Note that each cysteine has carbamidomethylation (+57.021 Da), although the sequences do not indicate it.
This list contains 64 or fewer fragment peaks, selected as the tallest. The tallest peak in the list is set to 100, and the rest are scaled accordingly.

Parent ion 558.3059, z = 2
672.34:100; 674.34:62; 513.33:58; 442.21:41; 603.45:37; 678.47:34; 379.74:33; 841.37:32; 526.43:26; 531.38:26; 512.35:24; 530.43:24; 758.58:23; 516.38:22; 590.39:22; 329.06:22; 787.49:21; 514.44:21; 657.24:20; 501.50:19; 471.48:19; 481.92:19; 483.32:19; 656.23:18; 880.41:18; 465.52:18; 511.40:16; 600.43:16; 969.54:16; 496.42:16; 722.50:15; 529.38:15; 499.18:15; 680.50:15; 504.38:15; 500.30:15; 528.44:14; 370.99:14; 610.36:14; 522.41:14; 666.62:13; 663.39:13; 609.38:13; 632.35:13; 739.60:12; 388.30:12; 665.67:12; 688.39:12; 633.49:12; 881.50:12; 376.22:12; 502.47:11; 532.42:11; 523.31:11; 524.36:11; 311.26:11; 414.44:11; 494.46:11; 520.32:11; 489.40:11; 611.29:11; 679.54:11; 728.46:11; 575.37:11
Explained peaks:
- y3, 388.30
- y4, 516.38
- y5, 603.45
- y6, 674.34
- y7, 787.49
- b3, 329.06
- b4, 442.21
- b5, 513.33
- b6, 600.43
- b7, 728.46
- b8, 841.37
- b9, 969.54
- b3-H2O, 311.26
- b5 13C, 514.44
Proposed peptide: [+42.0106]-ASQLASQLQK
Estimated confidence: 0.99
Calculated monoisotopic mass: 1114.5982 Da; Protein match: HEAT repeat-containing protein 1 (TCDM_07148, V5BF86); Organism: Trypanosoma cruzi

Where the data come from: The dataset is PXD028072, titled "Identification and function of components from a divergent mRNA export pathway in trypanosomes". This one is from Trypanosoma cruzi Dm28c. The sample: strain: Dm28c; treatment: pull-down bait TcSub2. Cleaved with trypsin. The measurements were made on LTQ Orbitrap XL ETD. Expect fragment mass errors of up to 0.5 m/z.